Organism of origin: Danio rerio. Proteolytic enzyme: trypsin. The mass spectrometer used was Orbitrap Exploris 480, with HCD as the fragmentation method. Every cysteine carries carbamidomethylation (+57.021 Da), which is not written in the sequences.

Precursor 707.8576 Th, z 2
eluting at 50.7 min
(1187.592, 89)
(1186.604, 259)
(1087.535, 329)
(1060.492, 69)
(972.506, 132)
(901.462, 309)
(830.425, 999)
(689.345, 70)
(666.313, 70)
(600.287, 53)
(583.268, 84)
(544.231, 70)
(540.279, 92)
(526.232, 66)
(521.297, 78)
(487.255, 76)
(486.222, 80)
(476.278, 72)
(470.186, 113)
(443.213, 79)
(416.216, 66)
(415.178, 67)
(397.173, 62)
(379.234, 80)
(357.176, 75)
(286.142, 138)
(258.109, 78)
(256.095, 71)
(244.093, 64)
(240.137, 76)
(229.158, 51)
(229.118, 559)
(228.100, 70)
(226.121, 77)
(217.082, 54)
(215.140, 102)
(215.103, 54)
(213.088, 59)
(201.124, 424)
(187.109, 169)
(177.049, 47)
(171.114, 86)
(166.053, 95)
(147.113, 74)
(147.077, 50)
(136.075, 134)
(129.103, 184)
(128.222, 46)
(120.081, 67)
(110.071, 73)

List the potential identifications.
VEVDAAPQEDLTK, probability 99%

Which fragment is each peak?
147.113 = y1 +K, 476.278 = y4 +DLT, 830.425 = y7 +PQE, 901.462 = y8 +A, 972.506 = y9 +A, 1087.535 = y10 +D, 1186.604 = y11 +V, 229.118 = b2 +VE, 443.213 = b4 +VD, 129.103 = y1-H2O, 201.124 = a2, 187.109 = internal-VD-CO, 215.103 = internal-VD, 215.140 = internal-LT, 226.121 = internal-PQ, 240.137 = internal-AAP, 258.109 = internal-QE, 286.142 = internal-VDA, 357.176 = internal-VDAA, 486.222 = internal-QEDL

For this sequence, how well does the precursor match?
Theoretical m/z = 707.8566, thus error = +1.3 ppm.

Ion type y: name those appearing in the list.
y1, y4, y7, y8, y9, y10 and y11.

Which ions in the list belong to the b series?
b2 and b4.

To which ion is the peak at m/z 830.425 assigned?
The peak at m/z 830.425 belongs to y7, i.e. the last 7 residues (PQEDLTK), charge 1+.